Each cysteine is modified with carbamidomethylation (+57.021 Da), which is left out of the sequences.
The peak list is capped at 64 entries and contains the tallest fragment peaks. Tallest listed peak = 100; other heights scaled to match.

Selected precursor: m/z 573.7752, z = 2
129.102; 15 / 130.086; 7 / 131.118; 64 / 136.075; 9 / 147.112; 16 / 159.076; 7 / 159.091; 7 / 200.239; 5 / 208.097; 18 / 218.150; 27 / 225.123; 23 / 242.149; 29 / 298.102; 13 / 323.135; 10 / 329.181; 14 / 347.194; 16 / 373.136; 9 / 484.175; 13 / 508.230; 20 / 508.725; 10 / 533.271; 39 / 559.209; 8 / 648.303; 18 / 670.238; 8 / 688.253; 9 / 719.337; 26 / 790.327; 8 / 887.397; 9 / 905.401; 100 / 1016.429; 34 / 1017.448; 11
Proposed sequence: LQGEADWEAK
Confidence: confident
Precursor error: +0.5 ppm | Peptide ends: one end was not made by the enzyme | Stretches of unproven order: L1-Q2, G3-E4
What each peak is:
y1-H2O	129.102
y1-NH3	130.086
y1	147.112
immonium W	159.091
y2	218.150
b2-NH3	225.123
b2	242.149
y3-H2O	329.181
y3	347.194
int. GEAD	373.136
y9-H2O++	508.230
y9-NH3++	508.725
y4	533.271
y5	648.303
y6	719.337
y8-H2O	887.397
y8	905.401
y9-NH3	1016.429

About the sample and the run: Proteins were proteolysed with trypsin. Instrument: Q Exactive HF; fragmentation: HCD.